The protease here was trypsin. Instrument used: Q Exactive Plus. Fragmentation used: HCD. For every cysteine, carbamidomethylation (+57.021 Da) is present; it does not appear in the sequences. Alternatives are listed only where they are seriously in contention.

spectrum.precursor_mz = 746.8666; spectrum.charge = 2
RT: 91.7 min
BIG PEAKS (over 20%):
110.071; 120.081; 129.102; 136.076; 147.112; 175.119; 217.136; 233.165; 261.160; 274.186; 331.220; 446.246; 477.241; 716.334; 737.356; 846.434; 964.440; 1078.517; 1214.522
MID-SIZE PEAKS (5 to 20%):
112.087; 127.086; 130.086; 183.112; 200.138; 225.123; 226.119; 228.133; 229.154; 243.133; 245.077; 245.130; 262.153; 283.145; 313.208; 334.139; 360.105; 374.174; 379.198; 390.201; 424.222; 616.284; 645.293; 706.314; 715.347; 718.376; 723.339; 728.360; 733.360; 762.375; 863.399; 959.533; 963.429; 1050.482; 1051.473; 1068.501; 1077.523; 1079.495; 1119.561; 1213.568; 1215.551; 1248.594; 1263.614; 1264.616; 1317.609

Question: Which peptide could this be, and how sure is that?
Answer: MIECIQQLSQSR, 0.99

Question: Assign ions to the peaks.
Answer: 112.09 R-NH3 immonium | 175.12 y1 | 217.14 a2 | 245.13 b2 | 262.15 y2 | 374.17 b3 | 477.24 y4 | 616.28 y10-NH3²⁺ | 718.38 y6 | 846.43 y7 | 959.53 y8 | 1119.56 y9 | 1213.57 b10-H2O | 1248.59 y10
Probably mixed in: LFYSTFATDDRR [z=2] - 261.16 b2 | 331.22 y2 | 424.22 b3 | 446.25 y3 | 733.36 y6 | 1068.50 y9 | 1317.61 b11